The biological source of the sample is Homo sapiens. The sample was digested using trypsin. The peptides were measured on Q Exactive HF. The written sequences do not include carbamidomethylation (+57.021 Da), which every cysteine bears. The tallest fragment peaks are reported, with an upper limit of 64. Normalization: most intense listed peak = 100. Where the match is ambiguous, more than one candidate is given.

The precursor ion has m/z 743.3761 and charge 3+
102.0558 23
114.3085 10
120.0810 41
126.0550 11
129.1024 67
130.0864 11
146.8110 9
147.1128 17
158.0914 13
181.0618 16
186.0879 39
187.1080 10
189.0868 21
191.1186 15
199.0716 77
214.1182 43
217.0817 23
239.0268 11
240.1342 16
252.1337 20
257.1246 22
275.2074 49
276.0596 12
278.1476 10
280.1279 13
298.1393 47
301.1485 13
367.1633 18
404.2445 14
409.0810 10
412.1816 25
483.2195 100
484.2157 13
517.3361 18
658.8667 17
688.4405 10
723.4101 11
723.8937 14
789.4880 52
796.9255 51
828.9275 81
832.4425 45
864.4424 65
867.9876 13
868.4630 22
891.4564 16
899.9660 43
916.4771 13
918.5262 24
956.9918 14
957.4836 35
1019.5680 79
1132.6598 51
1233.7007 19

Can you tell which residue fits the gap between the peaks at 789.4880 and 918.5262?
The observed gap, 129.0382, agrees with the residue mass of glutamate (E), 129.0426.

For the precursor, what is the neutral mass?
2227.106 Da, obtained as 3 × (m/z − 1.00728).

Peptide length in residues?
20 residues in total.

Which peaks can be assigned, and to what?
147.1128 is y1 +K, 275.2074 is y2 +K, 404.2445 is y3 +E, 517.3361 is y4 +L, 789.4880 is y7 +GSK, 918.5262 is y8 +E, 1019.5680 is y9 +T, 1132.6598 is y10 +L, 1233.7007 is y11 +T, 828.9275 is y14^2 +FEM[Oxidation], 864.4424 is y15^2 +A, 899.9660 is y16^2 +A, 956.9918 is y17^2 +N, 217.0817 is b2 +ES, 129.1024 is y1-H2O, 130.0864 is y1-NH3, 796.9255 is y14-CH4SO^2, 832.4425 is y15-CH4SO^2, 891.4564 is y16-NH3^2, 199.0716 is b2-H2O, 298.1393 is b3-H2O, 412.1816 is b4-H2O, 483.2195 is b5-H2O, 102.0558 is a1, 189.0868 is a2, 158.0914 is NA-CO internal, 186.0879 is NA internal, 187.1080 is SV internal, 214.1182 is VN internal, 257.1246 is NAA internal, 301.1485 is SVN internal, 120.0810 is imm. F

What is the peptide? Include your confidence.
ESVNAAFEM[Oxidation]TLTEGSKLEKK
Conf.: confident, 99%

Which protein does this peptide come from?
Enoyl-CoA hydratase, mitochondrial (ECHS1, P30084), residues 242 to 261.